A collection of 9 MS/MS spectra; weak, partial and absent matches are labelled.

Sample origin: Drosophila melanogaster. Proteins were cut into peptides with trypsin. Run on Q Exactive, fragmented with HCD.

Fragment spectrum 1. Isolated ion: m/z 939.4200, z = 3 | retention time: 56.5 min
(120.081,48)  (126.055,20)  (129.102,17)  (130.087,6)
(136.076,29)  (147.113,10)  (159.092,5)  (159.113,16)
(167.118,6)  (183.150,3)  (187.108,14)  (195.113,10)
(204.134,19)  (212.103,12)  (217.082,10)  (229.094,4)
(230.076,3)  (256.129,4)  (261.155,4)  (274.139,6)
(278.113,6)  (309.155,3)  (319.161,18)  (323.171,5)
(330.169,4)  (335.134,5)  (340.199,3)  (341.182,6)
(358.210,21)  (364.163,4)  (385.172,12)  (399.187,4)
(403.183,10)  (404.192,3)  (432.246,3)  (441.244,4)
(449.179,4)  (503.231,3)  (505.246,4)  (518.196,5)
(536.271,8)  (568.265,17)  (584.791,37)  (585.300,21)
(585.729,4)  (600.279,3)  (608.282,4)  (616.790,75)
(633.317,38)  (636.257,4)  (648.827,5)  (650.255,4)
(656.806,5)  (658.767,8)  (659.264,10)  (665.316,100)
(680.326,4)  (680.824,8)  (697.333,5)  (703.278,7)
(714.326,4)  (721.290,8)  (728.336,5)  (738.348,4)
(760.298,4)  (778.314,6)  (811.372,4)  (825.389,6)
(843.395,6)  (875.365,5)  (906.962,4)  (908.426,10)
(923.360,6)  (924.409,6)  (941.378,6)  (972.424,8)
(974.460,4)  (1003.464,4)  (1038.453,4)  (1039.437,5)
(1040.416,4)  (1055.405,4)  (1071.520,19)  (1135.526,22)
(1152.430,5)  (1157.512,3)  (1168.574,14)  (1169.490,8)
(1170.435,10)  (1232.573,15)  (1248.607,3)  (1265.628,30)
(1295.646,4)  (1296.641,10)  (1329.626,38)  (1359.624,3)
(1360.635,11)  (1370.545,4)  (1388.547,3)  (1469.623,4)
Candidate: GGYGGGSGQGYNN[Deamidated]FAVPPPNYQQM[Oxidation]PNK, low; GGYGGGSGQGYNN[Deamidated]FAVPPP[Oxidation]NYQQMPNK, very low; GGYGGGSGQGYN[Deamidated]NFAVPPPNYQQM[Oxidation]PNK, very low
The site of the modification is ambiguous.
Fragment matches, taking the likeliest candidate:
120.081 → immonium F
129.102 → y1-H2O
130.087 → y1-NH3
136.076 → immonium Y
147.113 → y1
167.118 → internal PP-CO
195.113 → internal PP
212.103 → internal PN
230.076 → internal NN[Deamidated]
261.155 → y2
278.113 → b3
309.155 → internal PPN
335.134 → b4
340.199 → y3-H2O
341.182 → y3-NH3
358.210 → y3
441.244 → y4-CH4SO
449.179 → b6
505.246 → y4
518.196 → b7-H2O
568.265 → y9++
584.791 → y10-CH4SO++
600.279 → internal PPNYQ
608.282 → y10-NH3++
616.790 → y10++
633.317 → y11-CH4SO++
656.806 → y11-NH3++
665.316 → y11++
697.333 → internal PPPNYQ
703.278 → b9-H2O
721.290 → b9
728.336 → internal PPNYQQ
760.298 → b10-H2O
778.314 → b10
923.360 → b11-H2O
924.409 → y7
941.378 → b11
1038.453 → y8
1055.405 → b12
1071.520 → y9-CH4SO
1135.526 → y9
1152.430 → b13-H2O
1168.574 → y10-CH4SO
1170.435 → b13
1232.573 → y10
1265.628 → y11-CH4SO
1329.626 → y11
1370.545 → b15-H2O
1388.547 → b15
1469.623 → b16-H2O

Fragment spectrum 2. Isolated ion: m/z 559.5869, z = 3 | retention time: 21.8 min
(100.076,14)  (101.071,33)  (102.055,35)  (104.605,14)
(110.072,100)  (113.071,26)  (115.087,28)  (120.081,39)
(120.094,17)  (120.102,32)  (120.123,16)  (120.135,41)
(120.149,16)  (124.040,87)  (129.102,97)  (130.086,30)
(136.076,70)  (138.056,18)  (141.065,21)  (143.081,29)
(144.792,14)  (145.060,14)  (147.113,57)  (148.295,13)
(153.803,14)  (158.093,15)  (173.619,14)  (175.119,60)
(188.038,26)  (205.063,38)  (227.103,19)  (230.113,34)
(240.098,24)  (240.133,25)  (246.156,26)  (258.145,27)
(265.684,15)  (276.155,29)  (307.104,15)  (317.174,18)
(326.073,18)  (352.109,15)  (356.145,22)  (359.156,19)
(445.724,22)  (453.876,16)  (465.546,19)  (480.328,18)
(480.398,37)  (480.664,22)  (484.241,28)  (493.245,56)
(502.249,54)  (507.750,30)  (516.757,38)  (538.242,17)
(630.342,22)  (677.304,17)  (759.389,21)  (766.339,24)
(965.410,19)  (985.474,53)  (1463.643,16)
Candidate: GM[Oxidation]TQEQPEEKPEEK at M+1, fairly high
Fragment matches:
101.071 → immonium Q
102.055 → immonium E
129.102 → y1-H2O
130.086 → y1-NH3
141.065 → b2-CH4SO
147.113 → y1
205.063 → b2
258.145 → y2-H2O
276.155 → y2
356.145 → internal PEE
359.156 → internal TQE
484.241 → y4-H2O
493.245 → y8++
502.249 → y4
630.342 → y5
677.304 → y11-NH3++
759.389 → y6
985.474 → y8

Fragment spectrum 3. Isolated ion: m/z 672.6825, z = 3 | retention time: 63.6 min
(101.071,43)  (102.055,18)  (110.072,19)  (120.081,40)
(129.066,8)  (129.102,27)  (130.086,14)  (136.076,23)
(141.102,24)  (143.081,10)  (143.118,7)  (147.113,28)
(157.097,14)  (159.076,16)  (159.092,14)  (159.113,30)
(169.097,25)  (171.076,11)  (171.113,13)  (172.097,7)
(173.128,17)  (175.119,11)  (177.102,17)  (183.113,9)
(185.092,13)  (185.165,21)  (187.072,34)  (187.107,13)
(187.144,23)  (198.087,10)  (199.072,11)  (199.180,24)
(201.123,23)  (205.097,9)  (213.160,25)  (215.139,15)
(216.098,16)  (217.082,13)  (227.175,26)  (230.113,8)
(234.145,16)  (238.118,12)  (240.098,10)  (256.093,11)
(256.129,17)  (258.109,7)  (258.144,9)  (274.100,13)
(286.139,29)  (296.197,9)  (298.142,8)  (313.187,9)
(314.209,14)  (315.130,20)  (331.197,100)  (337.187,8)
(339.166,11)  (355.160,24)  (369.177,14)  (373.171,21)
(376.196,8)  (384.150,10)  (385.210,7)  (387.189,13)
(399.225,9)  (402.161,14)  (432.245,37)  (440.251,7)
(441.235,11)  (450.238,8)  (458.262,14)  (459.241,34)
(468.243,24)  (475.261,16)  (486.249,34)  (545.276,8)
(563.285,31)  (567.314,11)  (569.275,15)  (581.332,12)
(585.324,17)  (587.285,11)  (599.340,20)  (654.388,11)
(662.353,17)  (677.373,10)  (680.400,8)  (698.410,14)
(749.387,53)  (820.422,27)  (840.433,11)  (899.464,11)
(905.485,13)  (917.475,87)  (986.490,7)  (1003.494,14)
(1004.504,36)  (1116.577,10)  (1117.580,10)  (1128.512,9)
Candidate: IGDTVLVGEQSPASVMTPSK, high
Fragment matches:
101.071 → immonium Q
102.055 → immonium E
129.102 → y1-H2O
130.086 → y1-NH3
141.102 → internal PA-CO
143.118 → a2
147.113 → y1
157.097 → y3-H2O++
159.076 → internal AS
159.113 → internal SV-CO
169.097 → internal PA
171.113 → b2
173.128 → internal TV-CO
183.113 → internal TV-H2O
185.092 → internal SP
185.165 → internal VL-CO
187.072 → internal GE
187.107 → internal SV
198.087 → internal QS-H2O
199.072 → internal DT-H2O
201.123 → internal TV
213.160 → internal VL
216.098 → internal QS
217.082 → internal DT
230.113 → internal EQ-CO
234.145 → y2
238.118 → internal SPA-H2O
240.098 → internal EQ-H2O
256.129 → internal SPA
258.109 → internal EQ
258.144 → a3
286.139 → b3
296.197 → internal TVL-H2O
313.187 → y3-H2O
314.209 → internal TVL
315.130 → internal GEQ
331.197 → y3
369.177 → b4-H2O
373.171 → internal GDTV
387.189 → b4
399.225 → internal LVGE
402.161 → internal GEQS
432.245 → y4
450.238 → y9-H2O++
459.241 → y9++
468.243 → b5-H2O
545.276 → y5-H2O
563.285 → y5
581.332 → b6-H2O
587.285 → internal PASVMT
599.340 → b6
662.353 → y6
680.400 → b7-H2O
698.410 → b7
749.387 → y7
820.422 → y8
899.464 → y9-H2O
917.475 → y9
986.490 → y10-H2O
1004.504 → y10

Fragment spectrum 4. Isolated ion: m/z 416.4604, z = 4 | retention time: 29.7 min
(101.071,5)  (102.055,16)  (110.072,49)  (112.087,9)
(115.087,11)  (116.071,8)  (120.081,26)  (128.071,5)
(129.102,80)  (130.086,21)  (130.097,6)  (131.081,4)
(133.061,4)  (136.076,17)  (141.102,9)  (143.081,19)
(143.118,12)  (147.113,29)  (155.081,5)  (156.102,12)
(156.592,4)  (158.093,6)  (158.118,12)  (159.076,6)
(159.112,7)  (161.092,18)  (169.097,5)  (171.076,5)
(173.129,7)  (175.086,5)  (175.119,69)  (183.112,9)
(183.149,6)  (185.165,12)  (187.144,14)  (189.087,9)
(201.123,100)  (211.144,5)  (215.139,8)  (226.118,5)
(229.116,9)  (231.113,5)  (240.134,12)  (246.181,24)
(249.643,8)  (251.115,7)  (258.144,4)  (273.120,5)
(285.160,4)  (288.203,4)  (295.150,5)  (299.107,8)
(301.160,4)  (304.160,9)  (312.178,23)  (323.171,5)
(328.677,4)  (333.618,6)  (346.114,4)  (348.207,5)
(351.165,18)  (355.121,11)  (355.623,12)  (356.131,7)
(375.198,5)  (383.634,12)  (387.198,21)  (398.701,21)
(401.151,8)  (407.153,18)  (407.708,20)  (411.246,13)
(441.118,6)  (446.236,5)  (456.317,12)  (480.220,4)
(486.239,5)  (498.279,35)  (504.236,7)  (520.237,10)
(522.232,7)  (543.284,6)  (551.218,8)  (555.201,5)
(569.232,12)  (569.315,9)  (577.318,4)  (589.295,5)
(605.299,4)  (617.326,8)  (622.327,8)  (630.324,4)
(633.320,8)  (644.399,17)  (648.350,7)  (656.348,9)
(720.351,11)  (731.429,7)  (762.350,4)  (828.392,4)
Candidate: DIEKPH[Oxidation]VGDSASVHR, low; DIEKP[Oxidation]HVGDSASVHR, very low
The site of the modification is ambiguous.
Fragment matches, taking the likeliest candidate:
102.055 → immonium E
110.072 → immonium H
112.087 → immonium R-NH3
156.592 → y2++
158.093 → y1-NH3
175.119 → y1
201.123 → a2
229.116 → b2
240.134 → internal ASV-H2O
249.643 → y4++
258.144 → internal ASV
285.160 → y5++
295.150 → y2-NH3
312.178 → y2
328.677 → y6++
411.246 → y3
498.279 → y4
504.236 → b9++
522.232 → internal PH[Oxidation]VGD
569.315 → y5
589.295 → y11++
656.348 → y6
828.392 → y8

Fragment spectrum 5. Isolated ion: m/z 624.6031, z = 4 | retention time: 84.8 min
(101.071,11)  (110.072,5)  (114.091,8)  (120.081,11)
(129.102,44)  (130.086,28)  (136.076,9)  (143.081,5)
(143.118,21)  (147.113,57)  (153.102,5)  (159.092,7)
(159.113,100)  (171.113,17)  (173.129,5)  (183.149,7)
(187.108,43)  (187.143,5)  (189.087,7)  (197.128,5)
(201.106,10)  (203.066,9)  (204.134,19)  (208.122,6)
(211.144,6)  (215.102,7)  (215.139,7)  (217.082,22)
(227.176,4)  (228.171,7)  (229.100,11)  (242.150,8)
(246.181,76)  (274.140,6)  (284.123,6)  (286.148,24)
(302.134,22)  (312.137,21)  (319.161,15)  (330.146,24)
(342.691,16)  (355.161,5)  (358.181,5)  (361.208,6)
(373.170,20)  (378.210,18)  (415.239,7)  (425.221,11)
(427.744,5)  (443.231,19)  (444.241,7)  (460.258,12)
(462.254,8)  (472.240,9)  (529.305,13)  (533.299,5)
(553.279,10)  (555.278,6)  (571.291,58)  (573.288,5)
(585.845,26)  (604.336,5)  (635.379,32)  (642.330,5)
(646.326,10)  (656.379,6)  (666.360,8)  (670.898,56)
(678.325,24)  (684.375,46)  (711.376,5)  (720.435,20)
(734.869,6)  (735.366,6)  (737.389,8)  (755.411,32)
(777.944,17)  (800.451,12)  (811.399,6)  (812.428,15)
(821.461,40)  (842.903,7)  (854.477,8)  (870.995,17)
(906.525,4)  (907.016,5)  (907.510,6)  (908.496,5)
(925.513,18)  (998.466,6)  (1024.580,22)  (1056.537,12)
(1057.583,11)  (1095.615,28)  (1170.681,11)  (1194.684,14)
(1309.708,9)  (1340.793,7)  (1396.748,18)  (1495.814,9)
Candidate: PMTIQLAVSDVAVLTRPVAATDVK, high
Fragment matches:
101.071 → immonium Q
129.102 → y1-H2O
130.086 → y1-NH3
143.081 → internal AA
143.118 → internal AV-CO
147.113 → y1
159.113 → internal VS-CO
171.113 → internal AV
187.108 → internal VS
187.143 → internal TI-CO
189.087 → internal TD-CO
197.128 → internal PV
201.106 → a2
203.066 → internal SD
215.102 → internal DV
215.139 → internal TI
217.082 → internal TD
228.171 → y2-H2O
229.100 → b2
242.150 → internal IQ
246.181 → y2
284.123 → internal VSD-H2O
302.134 → internal VSD
312.137 → b3-H2O
330.146 → b3
361.208 → y3
373.170 → internal AVSD
415.239 → a4
425.221 → b4-H2O
443.231 → b4
444.241 → y4-H2O
462.254 → y4
529.305 → y10++
553.279 → b5-H2O
555.278 → internal PVAATD
571.291 → b5
585.845 → y11++
604.336 → y6
635.379 → y12++
656.379 → a6
666.360 → b6-H2O
670.898 → y13++
684.375 → b6
720.435 → y14++
755.411 → b7
777.944 → y15++
800.451 → y8
821.461 → y16++
854.477 → b8
870.995 → y17++
1056.537 → b10
1170.681 → y11
1340.793 → y13

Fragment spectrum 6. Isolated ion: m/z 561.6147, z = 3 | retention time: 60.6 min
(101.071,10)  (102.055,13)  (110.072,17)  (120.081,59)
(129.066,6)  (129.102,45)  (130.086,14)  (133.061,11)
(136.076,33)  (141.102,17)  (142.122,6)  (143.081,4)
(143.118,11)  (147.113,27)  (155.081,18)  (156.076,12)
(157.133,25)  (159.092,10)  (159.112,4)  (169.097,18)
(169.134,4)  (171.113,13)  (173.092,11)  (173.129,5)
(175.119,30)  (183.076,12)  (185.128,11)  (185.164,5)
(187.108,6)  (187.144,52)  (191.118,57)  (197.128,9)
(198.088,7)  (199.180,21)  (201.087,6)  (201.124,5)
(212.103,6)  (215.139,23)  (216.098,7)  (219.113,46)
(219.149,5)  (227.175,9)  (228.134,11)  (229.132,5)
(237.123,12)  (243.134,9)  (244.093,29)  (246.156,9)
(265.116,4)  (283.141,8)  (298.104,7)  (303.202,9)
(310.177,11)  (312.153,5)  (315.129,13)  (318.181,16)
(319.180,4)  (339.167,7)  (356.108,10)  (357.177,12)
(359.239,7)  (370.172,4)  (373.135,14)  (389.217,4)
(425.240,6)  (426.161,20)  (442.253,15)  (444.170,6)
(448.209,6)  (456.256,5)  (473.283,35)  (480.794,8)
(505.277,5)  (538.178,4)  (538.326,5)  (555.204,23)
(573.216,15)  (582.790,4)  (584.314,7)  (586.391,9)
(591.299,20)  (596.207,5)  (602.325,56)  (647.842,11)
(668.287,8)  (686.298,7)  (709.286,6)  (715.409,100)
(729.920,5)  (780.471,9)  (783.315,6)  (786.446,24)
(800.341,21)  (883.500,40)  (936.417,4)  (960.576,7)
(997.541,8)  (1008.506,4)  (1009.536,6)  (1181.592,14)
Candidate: EAN[Deamidated]QEINPALENLAR, medium; EANQ[Deamidated]EINPALENLAR, very low
The site of the modification is ambiguous.
Fragment matches, taking the likeliest candidate:
101.071 → immonium Q
102.055 → a1
173.092 → a2
175.119 → y1
183.076 → b2-H2O
201.087 → b2
229.132 → y2-NH3
246.156 → y2
283.141 → internal NPA
298.104 → b3-H2O
315.129 → internal AN[Deamidated]Q
339.167 → internal EIN-H2O
357.177 → internal EIN
359.239 → y3
373.135 → internal N[Deamidated]QE
426.161 → b4-H2O
442.253 → y8++
444.170 → b4
456.256 → y4-NH3
473.283 → y4
555.204 → b5-H2O
573.216 → b5
584.314 → y5-H2O
602.325 → y5
668.287 → b6-H2O
686.298 → b6
715.409 → y6
783.315 → b7-NH3
786.446 → y7
800.341 → b7
883.500 → y8
997.541 → y9

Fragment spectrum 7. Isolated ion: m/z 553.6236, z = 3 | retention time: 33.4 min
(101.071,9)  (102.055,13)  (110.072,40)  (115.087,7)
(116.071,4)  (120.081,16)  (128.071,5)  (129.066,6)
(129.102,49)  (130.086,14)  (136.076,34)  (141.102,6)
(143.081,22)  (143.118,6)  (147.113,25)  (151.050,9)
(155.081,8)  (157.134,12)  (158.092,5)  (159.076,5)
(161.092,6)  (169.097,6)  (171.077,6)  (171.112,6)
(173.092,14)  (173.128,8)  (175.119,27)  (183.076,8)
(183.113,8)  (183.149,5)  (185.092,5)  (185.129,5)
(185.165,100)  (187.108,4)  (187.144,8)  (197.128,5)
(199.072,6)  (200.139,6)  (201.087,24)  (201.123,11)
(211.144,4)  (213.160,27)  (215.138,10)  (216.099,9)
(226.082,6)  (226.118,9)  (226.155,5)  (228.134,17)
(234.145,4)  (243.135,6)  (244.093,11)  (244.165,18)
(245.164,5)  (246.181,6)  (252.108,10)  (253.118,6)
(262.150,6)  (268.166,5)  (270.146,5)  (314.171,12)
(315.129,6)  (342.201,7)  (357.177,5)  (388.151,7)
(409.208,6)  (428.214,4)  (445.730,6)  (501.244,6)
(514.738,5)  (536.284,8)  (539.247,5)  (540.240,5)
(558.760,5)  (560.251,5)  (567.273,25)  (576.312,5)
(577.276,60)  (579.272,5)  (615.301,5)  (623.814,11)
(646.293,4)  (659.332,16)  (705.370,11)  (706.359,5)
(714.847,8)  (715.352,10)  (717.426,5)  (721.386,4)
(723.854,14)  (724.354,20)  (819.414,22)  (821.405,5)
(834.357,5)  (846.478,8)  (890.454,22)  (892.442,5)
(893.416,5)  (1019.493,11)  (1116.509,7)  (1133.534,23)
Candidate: VIEAINEANKP[Oxidation]M[Oxidation]AAR, medium
Fragment matches:
102.055 → immonium E
158.092 → y1-NH3
175.119 → y1
185.165 → a2
213.160 → b2
314.171 → internal IEA
315.129 → internal NEA
342.201 → b3
357.177 → internal INE
428.214 → internal EAIN
445.730 → y8++
501.244 → y9-H2O++
558.760 → y10-NH3++
560.251 → y5-NH3
567.273 → y10++
577.276 → y5
615.301 → y11-NH3++
623.814 → y11++
659.332 → y12++
705.370 → y6
714.847 → y13-H2O++
715.352 → y13-H2O++ M+1
723.854 → y13++
724.354 → y13++ M+1
819.414 → y7
890.454 → y8
1019.493 → y9
1116.509 → y10-NH3
1133.534 → y10

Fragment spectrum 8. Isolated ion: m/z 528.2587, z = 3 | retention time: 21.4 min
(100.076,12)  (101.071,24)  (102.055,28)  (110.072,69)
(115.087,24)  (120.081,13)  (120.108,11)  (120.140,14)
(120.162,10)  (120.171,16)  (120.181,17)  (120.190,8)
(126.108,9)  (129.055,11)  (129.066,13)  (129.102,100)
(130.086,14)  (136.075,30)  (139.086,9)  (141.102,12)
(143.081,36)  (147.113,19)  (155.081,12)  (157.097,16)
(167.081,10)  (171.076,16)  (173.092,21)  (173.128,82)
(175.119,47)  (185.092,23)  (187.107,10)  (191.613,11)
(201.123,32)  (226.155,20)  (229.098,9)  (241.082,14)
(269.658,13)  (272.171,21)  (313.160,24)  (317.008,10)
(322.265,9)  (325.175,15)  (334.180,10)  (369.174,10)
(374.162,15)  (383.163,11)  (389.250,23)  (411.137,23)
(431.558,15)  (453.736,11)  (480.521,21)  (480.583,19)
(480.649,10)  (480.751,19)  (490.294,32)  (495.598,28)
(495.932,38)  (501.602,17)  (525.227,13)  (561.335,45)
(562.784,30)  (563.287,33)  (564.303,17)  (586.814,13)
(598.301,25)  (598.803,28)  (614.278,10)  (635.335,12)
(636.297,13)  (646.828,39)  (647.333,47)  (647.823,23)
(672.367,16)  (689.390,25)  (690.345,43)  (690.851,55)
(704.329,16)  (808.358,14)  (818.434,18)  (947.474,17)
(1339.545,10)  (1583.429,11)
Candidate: S[Phospho]RSPKEEQATTLR, low; SRS[Phospho]PKEEQATTLR, low
The site of the modification is ambiguous.
Fragment matches, taking the likeliest candidate:
101.071 → immonium Q
102.055 → immonium E
175.119 → y1
269.658 → b5-H3PO4++
313.160 → b3-H3PO4
334.180 → b6-H3PO4++
374.162 → b6-H2O++
383.163 → b6++
389.250 → y3
411.137 → b3
490.294 → y4
495.598 → precursor-H3PO4+++
495.932 → precursor-H3PO4+++ M+1
561.335 → y5
586.814 → y10++
672.367 → y6-NH3
689.390 → y6
818.434 → y7
947.474 → y8

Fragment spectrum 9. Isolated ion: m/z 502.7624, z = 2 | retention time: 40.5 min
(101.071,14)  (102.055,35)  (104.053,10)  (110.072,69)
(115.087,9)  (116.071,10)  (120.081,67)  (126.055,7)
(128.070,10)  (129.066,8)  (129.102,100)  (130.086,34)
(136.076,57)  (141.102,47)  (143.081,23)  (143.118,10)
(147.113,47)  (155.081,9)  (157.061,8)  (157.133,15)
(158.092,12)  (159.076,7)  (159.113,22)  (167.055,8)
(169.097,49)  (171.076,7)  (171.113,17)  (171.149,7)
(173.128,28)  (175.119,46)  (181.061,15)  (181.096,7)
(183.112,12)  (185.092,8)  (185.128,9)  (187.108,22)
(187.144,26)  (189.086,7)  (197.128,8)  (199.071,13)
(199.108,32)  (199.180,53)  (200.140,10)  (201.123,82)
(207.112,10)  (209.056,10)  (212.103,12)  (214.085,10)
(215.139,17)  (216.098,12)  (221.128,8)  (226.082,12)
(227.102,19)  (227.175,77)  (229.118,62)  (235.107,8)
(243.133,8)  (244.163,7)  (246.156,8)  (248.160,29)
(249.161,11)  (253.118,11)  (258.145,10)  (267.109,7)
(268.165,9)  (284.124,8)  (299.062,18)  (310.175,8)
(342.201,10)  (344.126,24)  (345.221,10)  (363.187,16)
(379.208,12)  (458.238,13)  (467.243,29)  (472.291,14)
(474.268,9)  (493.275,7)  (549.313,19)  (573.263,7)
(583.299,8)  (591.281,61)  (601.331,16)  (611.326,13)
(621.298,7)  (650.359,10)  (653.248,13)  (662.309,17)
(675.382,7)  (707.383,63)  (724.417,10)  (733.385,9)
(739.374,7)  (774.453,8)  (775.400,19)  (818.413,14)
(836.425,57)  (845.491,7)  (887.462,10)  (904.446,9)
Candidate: VELAPMDTK at M+1, high
Fragment matches:
102.055 → immonium E
104.053 → immonium M
129.102 → y1-H2O
130.086 → y1-NH3
147.113 → y1
201.123 → a2
229.118 → b2
248.160 → y2
342.201 → b3
363.187 → y3
591.281 → y5
775.400 → y7
904.446 → y8